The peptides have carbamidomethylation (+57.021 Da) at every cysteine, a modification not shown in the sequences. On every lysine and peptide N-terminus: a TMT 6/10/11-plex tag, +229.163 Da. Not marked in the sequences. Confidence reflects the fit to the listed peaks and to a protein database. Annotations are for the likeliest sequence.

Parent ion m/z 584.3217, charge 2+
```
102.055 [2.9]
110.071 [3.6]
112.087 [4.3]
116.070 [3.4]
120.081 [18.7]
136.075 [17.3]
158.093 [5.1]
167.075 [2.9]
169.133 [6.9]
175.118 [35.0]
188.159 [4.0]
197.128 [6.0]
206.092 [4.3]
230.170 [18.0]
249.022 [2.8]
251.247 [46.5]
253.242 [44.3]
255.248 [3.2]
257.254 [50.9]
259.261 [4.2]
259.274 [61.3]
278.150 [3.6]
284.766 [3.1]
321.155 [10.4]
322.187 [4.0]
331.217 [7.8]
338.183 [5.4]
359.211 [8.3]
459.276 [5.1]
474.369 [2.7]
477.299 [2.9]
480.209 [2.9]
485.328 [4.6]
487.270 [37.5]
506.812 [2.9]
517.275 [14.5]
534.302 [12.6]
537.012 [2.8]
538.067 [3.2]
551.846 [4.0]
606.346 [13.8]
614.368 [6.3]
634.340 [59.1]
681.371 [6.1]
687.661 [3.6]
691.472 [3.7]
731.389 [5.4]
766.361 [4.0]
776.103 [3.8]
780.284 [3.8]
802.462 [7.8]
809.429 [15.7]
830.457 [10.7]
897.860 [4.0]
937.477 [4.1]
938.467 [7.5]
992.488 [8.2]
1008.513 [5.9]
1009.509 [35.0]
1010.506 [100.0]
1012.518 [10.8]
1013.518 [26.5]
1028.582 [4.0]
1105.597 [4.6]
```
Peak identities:
m/z 175.118: y(1)+
m/z 338.183: y(2)+
m/z 534.302: y(4)+
m/z 681.371: y(5)+
m/z 809.429: y(6)+
m/z 359.211: b(1)+
m/z 487.270: b(2)+
m/z 634.340: b(3)+
m/z 731.389: b(4)+
m/z 830.457: b(5)+
m/z 158.093: y(1)-NH3+
m/z 321.155: y(2)-NH3+
m/z 517.275: y(4)-NH3+
m/z 331.217: a(1)+
m/z 459.276: a(2)+
m/z 606.346: a(3)+
m/z 802.462: a(5)+
m/z 102.055: immonium E
m/z 112.087: immonium R-NH3
m/z 120.081: immonium F
m/z 136.075: immonium Y
m/z 230.170: intact tag
Possible sequences:
1. EQFPVYR [99%]
Modifications: only the fixed ones; Calculated mass: 1166.6287 Da; Explained intensity: 38%; Measured neutral mass: 1166.629 Da

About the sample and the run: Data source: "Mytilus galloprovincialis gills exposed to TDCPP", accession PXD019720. The biological material was derived from Mytilus galloprovincialis. Sample details: run type: fraction series; material: gills; mixed conditions: control, solvent control (acetone) and TDCPP 10 µg/L at 7 and 28 days; extract: high pH reversed-phase peptide fraction; fraction: fraction 3. The protease used was trypsin. Instrument = LTQ Orbitrap Elite.